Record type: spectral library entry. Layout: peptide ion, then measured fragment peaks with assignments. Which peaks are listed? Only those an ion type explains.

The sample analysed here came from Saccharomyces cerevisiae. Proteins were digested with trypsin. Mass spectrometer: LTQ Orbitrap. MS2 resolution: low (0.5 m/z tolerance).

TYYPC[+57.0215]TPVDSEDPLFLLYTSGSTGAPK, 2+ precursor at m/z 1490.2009
685.39(4) = b5
704.33(4) = y8
768.22(4) = b6-H2O
787.39(2) = y9-H2O
805.40(8) = y9
968.48(13) = y10
969.50(6) = y10 isotope
982.51(3) = b8
1081.64(16) = y11
1082.51(4) = y11 isotope
1148.36(3) = y22++
1194.74(14) = y12
1195.70(3) = y12 isotope
1276.53(100) = y24++
1295.53(2) = b11-H2O
1358.39(76) = y25++
1410.64(3) = b12-H2O
1428.38(14) = b12
1454.84(2) = y14
1551.72(41) = y15
1552.67(18) = y15 isotope
1666.83(5) = y16
1667.83(4) = y16 isotope
1785.72(4) = b15
1882.77(19) = y18
1883.69(12) = y18 isotope
1898.88(5) = b16
1899.79(3) = b16 isotope
1998.07(9) = y19
1998.95(2) = y19 isotope
Reliability: 0.99

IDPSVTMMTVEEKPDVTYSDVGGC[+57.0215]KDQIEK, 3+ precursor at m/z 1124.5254
517.49(15) = y4
567.51(22) = y10++
850.14(25) = y15++
956.22(60) = y17++
1020.13(46) = y18++
1034.53(29) = y9
1035.57(10) = y9 isotope
1075.51(19) = b10
1084.53(23) = y19++
1087.04(24) = y29+++
1133.62(14) = y10
1149.01(15) = y20++
1198.83(41) = y21++
1314.47(48) = y23++
1380.34(42) = y24++
1428.32(19) = b26++
1430.98(100) = y25++
1572.29(15) = y28++
Reliability: 0.99

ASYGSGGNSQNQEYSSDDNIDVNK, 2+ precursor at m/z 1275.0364
475.27(22) = y4
588.39(7) = y5
702.49(23) = y6
817.48(16) = y7
891.35(6) = b10-H2O
932.32(21) = y8
1014.08(5) = y18++
1019.49(37) = y9
1042.70(11) = y19++
1088.59(8) = y10-H2O
1105.58(9) = y21-H2O++
1106.45(100) = y10
1107.47(18) = y10 isotope
1114.64(32) = y21++
1133.52(7) = b12-H2O
1151.32(10) = b12
1196.15(45) = y22++
1230.62(15) = y23-H2O++
1239.81(12) = y23++
1251.58(36) = y11-H2O
1380.58(10) = y12-H2O
1398.55(32) = y12
1399.67(8) = y12 isotope
1425.47(19) = b14-H2O
1443.55(20) = b14
1513.52(7) = b15-NH3
1526.63(7) = y13
1530.48(9) = b15
1623.63(7) = y14-NH3
1640.72(29) = y14
1641.70(8) = y14 isotope
1751.73(7) = y15-NH3
1847.54(13) = b18
1848.44(6) = b18 isotope
1855.77(19) = y16
1856.94(8) = y16 isotope
1961.60(7) = b19
1969.75(6) = y17
Reliability: 0.99